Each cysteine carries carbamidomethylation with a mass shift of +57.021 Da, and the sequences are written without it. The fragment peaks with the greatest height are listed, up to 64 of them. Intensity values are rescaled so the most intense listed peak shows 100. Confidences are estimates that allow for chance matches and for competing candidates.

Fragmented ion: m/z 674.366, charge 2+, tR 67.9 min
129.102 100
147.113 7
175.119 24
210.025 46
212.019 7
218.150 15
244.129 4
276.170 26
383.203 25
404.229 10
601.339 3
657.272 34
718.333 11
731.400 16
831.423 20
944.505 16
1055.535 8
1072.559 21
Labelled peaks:
- y1, 147.11
- y2, 218.15
- y6, 718.33
- y7, 831.42
- y8, 944.51
- y9, 1072.56
- b2, 276.17
- b3, 404.23
- y1-H2O, 129.10
- y9-NH3, 1055.54
Likeliest peptide: FKQLLEQNEAK (very strong, 99%)
Chemical formula: C60H98N16O19
Explained intensity: 59%
From protein: methylmalonate-semialdehyde dehydrogenase (CoA acylating) (mmsA-I, Q88Q97)
Protein positions: 71-81
Protein's organism: Pseudomonas putida
Stretches of unproven order: F1-K2, E6-E9

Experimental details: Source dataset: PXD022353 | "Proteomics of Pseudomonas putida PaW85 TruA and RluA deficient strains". The sample derives from Pseudomonas putida KT2440. Protein digestion was performed with trypsin. The measurements were made on LTQ Orbitrap XL.